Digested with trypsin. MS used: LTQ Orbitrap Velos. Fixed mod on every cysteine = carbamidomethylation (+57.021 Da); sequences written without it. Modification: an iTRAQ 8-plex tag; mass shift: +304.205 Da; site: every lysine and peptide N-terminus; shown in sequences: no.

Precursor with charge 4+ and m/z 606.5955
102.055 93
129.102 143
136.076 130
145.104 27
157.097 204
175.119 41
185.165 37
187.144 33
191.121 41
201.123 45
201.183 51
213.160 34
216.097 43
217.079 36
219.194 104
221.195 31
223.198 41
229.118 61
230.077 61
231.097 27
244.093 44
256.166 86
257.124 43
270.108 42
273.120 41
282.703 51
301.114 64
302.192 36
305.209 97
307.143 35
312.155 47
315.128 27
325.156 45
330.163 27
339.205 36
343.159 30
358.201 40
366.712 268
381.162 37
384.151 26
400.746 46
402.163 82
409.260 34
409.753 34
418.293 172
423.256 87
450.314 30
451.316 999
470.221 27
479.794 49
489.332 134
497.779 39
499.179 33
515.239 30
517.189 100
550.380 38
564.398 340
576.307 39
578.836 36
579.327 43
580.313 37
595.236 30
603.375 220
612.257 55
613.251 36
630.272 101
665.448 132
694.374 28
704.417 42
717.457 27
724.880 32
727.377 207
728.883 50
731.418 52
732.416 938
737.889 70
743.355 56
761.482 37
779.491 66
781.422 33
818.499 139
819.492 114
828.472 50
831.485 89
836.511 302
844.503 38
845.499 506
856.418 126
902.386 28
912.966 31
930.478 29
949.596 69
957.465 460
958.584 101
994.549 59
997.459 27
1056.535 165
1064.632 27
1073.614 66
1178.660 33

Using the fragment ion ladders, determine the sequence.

Precursor at m/z 606.5955 and 4+, hence neutral mass 2422.353 Da.

y-ion series, C-terminus onward, starting at 19.018 (water plus a proton):
y1 451.316: +432.298 = K(+304.21)
y2 564.398: +113.082 = L/I
y3 665.448: +101.050 = T
y4 779.491: +114.043 = N
y5 836.511: +57.020 = G
y6 949.596: +113.085 = L/I
y8 1178.660: +229.064 = a gap that may be D + N (this step gives no order)
Remainder from the last y ion to MH+: 1244.70 = a gap that this step does not resolve

Start at 1.007 (a proton) and follow the b series from the N-terminus:
b1 418.293: +417.286 = L/I with the terminal +304.21
b2 489.332: +71.039 = A
b3 603.375: +114.043 = N
b4 732.416: +129.041 = E
b5 845.499: +113.083 = L/I
b6 958.584: +113.085 = L/I
b7 1073.614: +115.030 = D

Joining the ladders at b 1073.614 and y 1178.660: 172.09 = a gap that may be A + T (this step gives no order)

That gives LANELLD<172.09><229.064>LGNTLK; these steps do not settle the rest. Any L could be I.

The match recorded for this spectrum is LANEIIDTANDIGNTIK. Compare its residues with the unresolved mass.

TA accounts for the 172.09 gap (calc. 172.085).
ND accounts for the 229.064 gap (calc. 229.070).
The peptide's calculated mass is 2422.353 Da.

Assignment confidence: 99%
Explained peaks:
ion	m/z
y1	451.316
y2	564.398
y2 2+	282.703
y3	665.448
y4	779.491
y5	836.511
y6	949.596
y8	1178.660
b1	418.293
b2	489.332
b3	603.375
b4	732.416
b5	845.499
b6	958.584
b7	1073.614
y4-H2O	761.482
y5-H2O	818.499
y5-NH3	819.492
y5-H2O 2+	409.753
y11-NH3 2+	724.880
y12-NH3 2+	781.422
b5-NH3	828.472
a4	704.417
int. ID-CO	201.123
int. NT	216.097
int. DT	217.079
int. ID	229.118
int. ND	230.077
int. NE	244.093
int. GNT	273.120
int. AND	301.114
int. IDT-H2O	312.155
int. ANE	315.128
int. IDT	330.163
int. NDI	343.159
int. DTAN	402.163
imm(E)	102.055
intact tag	305.209